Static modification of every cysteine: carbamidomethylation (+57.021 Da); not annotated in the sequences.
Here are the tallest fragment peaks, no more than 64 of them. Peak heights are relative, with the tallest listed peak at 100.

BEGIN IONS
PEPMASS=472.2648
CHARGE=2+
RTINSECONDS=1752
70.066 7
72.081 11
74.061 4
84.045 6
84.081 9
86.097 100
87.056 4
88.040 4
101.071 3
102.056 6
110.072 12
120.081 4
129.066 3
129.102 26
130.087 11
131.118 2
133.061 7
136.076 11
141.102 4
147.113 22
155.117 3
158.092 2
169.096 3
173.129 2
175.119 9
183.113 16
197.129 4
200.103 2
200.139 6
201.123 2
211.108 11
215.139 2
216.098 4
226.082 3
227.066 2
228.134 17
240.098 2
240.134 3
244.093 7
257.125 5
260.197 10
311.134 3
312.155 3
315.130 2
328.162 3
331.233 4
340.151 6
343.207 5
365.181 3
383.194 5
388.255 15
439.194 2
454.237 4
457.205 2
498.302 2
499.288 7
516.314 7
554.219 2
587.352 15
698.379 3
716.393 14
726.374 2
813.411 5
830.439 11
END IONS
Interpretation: LNEAQGALK 99%
Modifications: none
Error: +1.7 ppm
Explained intensity: 70%
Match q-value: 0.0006
Species: Caenorhabditis elegans
Residues the ladder does not order: none
Annotation: Imm-E-H2O at 84.045, Imm-K-NH3 at 84.081, Imm-L/I at 86.097, Imm-N at 87.056, Imm-Q at 101.071, Imm-E at 102.056, internal GA at 129.066, y1-H2O at 129.102, y1-NH3 at 130.087, y1 at 147.113, internal AQ at 200.103, a2 at 200.139, b2-NH3 at 211.108, internal NE-CO at 216.098, internal NE-H2O at 226.082, b2 at 228.134, internal NE at 244.093, internal AQG at 257.125, y2 at 260.197, internal NEA at 315.130, internal AQGA at 328.162, y3 at 331.233, b3-NH3 at 340.151, y4 at 388.255, y5-NH3 at 499.288, y5 at 516.314, y6 at 587.352, y7-H2O at 698.379, y7 at 716.393, y8-NH3 at 813.411, y8 at 830.439

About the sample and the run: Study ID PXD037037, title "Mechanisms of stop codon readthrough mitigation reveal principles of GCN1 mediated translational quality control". Species in the dataset: Caenorhabditis elegans and Homo sapiens. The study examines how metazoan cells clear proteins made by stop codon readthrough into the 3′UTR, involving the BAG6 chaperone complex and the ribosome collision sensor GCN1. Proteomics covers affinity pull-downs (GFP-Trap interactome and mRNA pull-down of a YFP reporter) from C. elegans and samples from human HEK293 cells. Digestion was done with trypsin. Instrument and fragmentation method: Q Exactive HF, HCD.